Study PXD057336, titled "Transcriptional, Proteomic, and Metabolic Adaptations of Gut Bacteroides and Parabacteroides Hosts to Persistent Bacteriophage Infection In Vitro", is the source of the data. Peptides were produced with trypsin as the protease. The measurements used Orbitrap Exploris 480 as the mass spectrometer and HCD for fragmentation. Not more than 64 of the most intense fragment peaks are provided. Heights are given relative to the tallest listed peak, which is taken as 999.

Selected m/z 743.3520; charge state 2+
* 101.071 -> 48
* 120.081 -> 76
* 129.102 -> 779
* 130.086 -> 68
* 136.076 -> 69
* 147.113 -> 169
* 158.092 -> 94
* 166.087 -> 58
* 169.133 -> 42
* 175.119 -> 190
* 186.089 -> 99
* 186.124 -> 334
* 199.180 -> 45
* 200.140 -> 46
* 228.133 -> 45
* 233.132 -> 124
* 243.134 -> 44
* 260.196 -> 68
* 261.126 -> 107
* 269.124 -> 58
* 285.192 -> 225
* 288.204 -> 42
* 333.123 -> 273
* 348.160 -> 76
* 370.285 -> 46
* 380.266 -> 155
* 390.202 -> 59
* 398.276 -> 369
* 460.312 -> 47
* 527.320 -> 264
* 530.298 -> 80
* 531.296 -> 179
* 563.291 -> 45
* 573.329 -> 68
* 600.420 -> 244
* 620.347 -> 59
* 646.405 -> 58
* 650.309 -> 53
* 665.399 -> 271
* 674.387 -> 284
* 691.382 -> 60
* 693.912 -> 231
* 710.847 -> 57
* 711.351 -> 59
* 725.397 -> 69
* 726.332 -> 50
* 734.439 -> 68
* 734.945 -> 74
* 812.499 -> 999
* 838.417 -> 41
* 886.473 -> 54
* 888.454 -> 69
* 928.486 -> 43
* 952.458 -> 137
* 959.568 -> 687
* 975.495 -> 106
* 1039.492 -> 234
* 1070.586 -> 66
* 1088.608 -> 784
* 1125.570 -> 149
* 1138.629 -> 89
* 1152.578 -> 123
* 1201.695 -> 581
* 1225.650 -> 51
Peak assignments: none
ID: none found
A peptide near this m/z would explain some peaks: VGKLEFPDALLKR (2+, m/z 743.44): 175.119 y(1)+; 285.192 b(3)+; 398.276 b(4)+; 527.320 b(5)+; 600.420 y(5)+; 674.387 b(6)+; 812.499 y(7)+; 886.473 b(8)+; 959.568 y(8)+; 1070.586 b(10)+; 1088.608 y(9)+; 1201.695 y(10)+